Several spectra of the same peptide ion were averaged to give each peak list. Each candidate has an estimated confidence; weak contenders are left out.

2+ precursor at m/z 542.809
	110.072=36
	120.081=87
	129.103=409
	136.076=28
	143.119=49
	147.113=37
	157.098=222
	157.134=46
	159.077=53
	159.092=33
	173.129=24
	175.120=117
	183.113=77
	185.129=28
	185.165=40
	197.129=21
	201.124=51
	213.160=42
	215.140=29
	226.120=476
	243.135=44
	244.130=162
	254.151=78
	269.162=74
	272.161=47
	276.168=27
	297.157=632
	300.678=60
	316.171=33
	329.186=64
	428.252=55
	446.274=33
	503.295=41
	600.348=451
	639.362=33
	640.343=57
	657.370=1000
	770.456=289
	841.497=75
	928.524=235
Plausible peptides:
- (carb)-ISALGPGGLTR, 99%
Theoretical neutral mass: 1083.6037 Da
Bond coverage: 9 of 10
Protein: DNA-directed RNA polymerase subunit beta (rpoB, P0A8V2)
Annotated peaks: a1 129.103; b1 157.098; internal AL-CO 157.134; internal SA 159.077; y1 175.120; internal AL 185.129; internal LT-H2O 197.129; internal LT 215.140; b2-H2O 226.120; b2 244.130; internal SAL-H2O 254.151; internal SAL 272.161; y2 276.168; b3-H2O 297.157; y6 2+ 300.678; y7 2+ 329.186; b4 428.252; y4 446.274; y5 503.295; y6 600.348; y7-NH3 640.343; y7 657.370; y8 770.456; y9 841.497; y10 928.524

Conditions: Source species: Escherichia coli. Frag. method: HCD.